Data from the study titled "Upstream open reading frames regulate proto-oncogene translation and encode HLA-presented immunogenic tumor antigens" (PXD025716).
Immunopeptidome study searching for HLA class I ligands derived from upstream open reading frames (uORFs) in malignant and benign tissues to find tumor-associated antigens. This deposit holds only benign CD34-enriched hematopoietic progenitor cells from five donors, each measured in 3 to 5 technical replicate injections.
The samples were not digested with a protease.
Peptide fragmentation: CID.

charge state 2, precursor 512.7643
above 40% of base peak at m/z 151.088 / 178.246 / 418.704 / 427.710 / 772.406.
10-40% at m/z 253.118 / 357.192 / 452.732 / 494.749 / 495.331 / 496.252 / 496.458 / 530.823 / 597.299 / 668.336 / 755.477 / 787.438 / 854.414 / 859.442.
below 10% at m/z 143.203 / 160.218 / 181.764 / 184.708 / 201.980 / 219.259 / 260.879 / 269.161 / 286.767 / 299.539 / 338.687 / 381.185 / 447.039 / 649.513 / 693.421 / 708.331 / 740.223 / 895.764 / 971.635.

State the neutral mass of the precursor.
That works out to 1023.514 Da: (m/z − 1.00728) × 2.

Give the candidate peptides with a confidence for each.
1. AVWATSRSF, probability 99%

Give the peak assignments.
253.118: y2, 357.192: b3, 418.704: y7-H2O++, 427.710: y7++, 496.252: y4, 597.299: y5, 668.336: y6, 772.406: b7, 854.414: y7, 859.442: b8